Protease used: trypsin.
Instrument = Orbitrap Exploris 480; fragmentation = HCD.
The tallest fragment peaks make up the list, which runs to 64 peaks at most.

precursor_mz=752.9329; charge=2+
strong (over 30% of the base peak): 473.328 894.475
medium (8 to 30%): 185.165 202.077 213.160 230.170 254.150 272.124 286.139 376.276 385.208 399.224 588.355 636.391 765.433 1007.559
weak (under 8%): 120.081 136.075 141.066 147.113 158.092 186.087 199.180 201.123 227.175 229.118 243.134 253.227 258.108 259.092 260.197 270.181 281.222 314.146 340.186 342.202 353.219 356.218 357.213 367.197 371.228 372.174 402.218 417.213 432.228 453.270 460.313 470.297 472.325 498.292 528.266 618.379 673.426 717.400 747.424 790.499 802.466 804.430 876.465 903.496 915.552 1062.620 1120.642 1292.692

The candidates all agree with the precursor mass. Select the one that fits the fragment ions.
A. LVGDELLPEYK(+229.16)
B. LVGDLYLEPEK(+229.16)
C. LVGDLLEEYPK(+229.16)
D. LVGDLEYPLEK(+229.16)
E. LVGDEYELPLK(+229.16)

C fits best.

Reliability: probable, 90%
Fragment ions: 376.276 (y1), 473.328 (y2), 636.391 (y3), 765.433 (y4), 894.475 (y5), 1007.559 (y6), 1120.642 (y7), 1292.692 (y9), 213.160 (b2), 270.181 (b3), 385.208 (b4), 498.292 (b5), 618.379 (y3-H2O), 747.424 (y4-H2O), 876.465 (y5-H2O), 367.197 (b4-H2O), 185.165 (a2), 357.213 (a4), 470.297 (a5), 199.180 (int LL-CO), 201.123 (int DL-CO), 227.175 (int LL), 229.118 (int DL), 243.134 (int LE), 259.092 (int EE), 272.124 (int VGD), 286.139 (int GDL), 342.202 (int DLL), 356.218 (int LLE), 372.174 (int LEE), 399.224 (int GDLL), 136.075 (imm Y), 230.170 (intact tag)